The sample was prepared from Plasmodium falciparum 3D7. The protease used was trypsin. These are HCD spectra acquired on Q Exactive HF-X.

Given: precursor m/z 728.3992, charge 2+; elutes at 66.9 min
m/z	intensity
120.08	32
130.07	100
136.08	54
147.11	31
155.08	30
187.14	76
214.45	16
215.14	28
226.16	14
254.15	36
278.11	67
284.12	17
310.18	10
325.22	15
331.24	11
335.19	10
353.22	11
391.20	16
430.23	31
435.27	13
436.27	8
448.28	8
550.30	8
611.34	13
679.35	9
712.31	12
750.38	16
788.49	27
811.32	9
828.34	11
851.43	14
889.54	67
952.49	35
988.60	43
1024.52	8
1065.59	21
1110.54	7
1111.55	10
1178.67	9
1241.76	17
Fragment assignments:
278.11 b2
136.08 Y immonium
147.11 y1
1065.59 y9
391.20 b3
611.34 y5
335.19 y3
1178.67 y10
448.28 y4
Shortlist: {"YNIINNIYLTSK": "99%"}
Modified residues: none; Molecular formula: C67H106N16O20; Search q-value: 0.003; Observed mass: 1454.784 Da; Residues whose order the peaks leave open: Y1-N2, I4-I7, T10-S11
Likely interfering peptide: NNHNNSFLESATTAEDFLR (3+), giving y3 435.27, y4 550.30, y5 679.35, y6 750.38, b7 828.34, y7 851.43, y10 1110.54